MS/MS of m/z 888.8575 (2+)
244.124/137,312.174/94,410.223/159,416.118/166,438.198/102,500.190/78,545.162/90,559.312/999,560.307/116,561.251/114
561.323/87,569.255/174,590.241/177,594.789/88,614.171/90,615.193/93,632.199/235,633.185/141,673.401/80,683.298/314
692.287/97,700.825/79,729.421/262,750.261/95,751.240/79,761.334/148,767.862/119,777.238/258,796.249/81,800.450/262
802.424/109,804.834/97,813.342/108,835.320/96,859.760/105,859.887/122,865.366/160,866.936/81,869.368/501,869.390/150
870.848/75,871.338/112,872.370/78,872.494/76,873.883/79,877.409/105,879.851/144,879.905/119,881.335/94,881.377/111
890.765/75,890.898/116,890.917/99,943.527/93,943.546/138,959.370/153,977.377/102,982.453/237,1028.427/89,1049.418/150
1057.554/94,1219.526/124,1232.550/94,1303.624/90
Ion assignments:
y2: 312.174
b4: 416.118
b5: 545.162
y4: 569.255
b6: 632.199
y5: 683.298
b7-H2O: 777.238
y6: 869.368
parent-H2O^2: 879.851
y7: 982.453
y9: 1232.550
Top hit: C(cam)SGQ(-nh3)ESYLWNC(cam)PHR
Match confidence: moderate
Competing matches: none found

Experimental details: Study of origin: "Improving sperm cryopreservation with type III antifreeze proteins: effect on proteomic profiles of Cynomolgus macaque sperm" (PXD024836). Experimental condition: organism: Macaca fascicularis; material: sperm. Protein digestion was performed with trypsin. Tandem mass spectra were obtained on timsTOF Pro.